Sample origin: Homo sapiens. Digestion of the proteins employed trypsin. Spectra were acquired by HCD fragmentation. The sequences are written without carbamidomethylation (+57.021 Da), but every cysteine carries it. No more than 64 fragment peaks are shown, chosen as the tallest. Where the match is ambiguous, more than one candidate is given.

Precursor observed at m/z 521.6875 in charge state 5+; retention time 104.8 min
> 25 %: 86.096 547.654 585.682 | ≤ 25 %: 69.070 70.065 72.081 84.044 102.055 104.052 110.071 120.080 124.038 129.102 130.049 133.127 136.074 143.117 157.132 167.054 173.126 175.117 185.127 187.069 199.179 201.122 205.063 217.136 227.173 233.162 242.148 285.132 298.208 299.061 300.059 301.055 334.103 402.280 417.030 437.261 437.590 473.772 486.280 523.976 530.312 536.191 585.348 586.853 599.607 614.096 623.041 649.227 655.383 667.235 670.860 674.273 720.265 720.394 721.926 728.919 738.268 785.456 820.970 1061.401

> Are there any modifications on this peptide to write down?
Yes, it carries oxidation on M2.

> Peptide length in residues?
Residue count: 23.

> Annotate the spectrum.
175.117 [y1 +R], 402.280 [y3 +KV], 473.772 [y8++], 530.312 [y9++ +L], 586.853 [y10++ +L], 655.383 [y11++ +H], 437.261 [y11+++], 728.919 [y12++ +F], 486.280 [y12+++], 785.456 [y13++ +L], 523.976 [y13+++], 820.970 [y14++ +A], 547.654 [y14+++], 585.348 [y15+++ +I], 623.041 [y16+++ +I], 205.063 [b2 +GM[Oxidation]], 334.103 [b3 +E], 667.235 [b6 +FEG], 738.268 [b7 +A], 720.394 [y12-NH3++], 649.227 [b6-H2O], 674.273 [b7-CH4SO], 720.265 [b7-H2O], 157.132 [internal-AI-CO], 185.127 [internal-AI], 187.069 [internal-EG], 199.179 [internal-II-CO], 227.173 [internal-II], 242.148 [internal-GAI], 285.132 [internal-FH], 298.208 [internal-AII], 72.081 [imm(V)], 84.044 [imm(E-H2O)], 86.096 [imm(L/I)], 102.055 [imm(E)], 104.052 [imm(M)], 110.071 [imm(H)], 120.080 [imm(F)], 585.682 [y15+++ iso1]

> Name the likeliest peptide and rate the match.
  GM[Oxidation]EFEGAIIALFHLLATRTDKVR	0.99

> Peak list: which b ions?
b2, b3, b6 and b7.